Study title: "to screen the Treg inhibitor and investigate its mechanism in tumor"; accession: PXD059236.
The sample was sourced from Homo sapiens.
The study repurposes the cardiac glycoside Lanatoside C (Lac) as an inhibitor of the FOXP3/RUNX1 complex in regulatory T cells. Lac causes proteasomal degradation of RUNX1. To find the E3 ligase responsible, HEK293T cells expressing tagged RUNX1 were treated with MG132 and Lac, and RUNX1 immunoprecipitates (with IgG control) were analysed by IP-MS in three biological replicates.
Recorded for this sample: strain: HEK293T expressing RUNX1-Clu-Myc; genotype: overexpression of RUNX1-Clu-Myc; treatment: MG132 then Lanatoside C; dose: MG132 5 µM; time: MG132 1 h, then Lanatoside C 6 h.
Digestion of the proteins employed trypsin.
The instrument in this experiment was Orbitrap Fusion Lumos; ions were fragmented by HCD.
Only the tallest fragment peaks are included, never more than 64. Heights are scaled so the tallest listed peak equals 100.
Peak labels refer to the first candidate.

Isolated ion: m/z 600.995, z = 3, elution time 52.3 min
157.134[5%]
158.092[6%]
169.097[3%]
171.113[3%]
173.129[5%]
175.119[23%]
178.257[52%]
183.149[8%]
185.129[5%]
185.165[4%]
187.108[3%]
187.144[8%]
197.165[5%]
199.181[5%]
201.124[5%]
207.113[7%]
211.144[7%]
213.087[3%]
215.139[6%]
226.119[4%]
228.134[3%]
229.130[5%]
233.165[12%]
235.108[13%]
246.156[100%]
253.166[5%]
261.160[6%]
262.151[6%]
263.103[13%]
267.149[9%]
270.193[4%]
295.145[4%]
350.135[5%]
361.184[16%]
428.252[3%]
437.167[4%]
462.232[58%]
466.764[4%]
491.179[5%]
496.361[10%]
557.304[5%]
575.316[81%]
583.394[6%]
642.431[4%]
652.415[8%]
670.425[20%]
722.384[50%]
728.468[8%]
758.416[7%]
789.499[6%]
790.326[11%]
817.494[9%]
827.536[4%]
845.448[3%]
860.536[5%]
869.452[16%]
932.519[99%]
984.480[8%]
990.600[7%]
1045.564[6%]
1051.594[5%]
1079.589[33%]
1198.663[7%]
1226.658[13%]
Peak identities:
- 175.119: y1 +R
- 246.156: y2 +A
- 361.184: y3 +D
- 462.232: y4 +T
- 575.316: y5 +L
- 722.384: y6 +F
- 869.452: y7 +F
- 984.480: y8 +D
- 270.193: b2 +LR
- 496.361: b4 +LL
- 583.394: b5 +S
- 670.425: b6 +S
- 817.494: b7 +F
- 932.519: b8 +D
- 466.764: b8²⁺
- 1079.589: b9 +F
- 1226.658: b10 +F
- 158.092: y1-NH3
- 229.130: y2-NH3
- 557.304: y5-H2O
- 253.166: b2-NH3
- 652.415: b6-H2O
- 642.431: a6
- 789.499: a7
- 1051.594: a9
- 1198.663: a10
- 173.129: LS-CO internal
- 187.144: LT-CO internal
- 201.124: LS internal
- 207.113: SF-CO internal
- 215.139: LT internal
- 233.165: FL-CO internal
- 235.108: SF internal
- 261.160: FL internal
- 263.103: FD internal
- 267.149: FF-CO internal
- 295.145: FF internal
- 350.135: SFD internal
- 437.167: SSFD internal
Peptide candidates:
- LRLLSSFDFFLTDAR [confident]
Mods: none
Matched intensity: 80%
Backbone bonds with an ion: 12 of 14
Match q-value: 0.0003
Taxon: Homo sapiens
Residues whose order the peaks leave open: L1-R2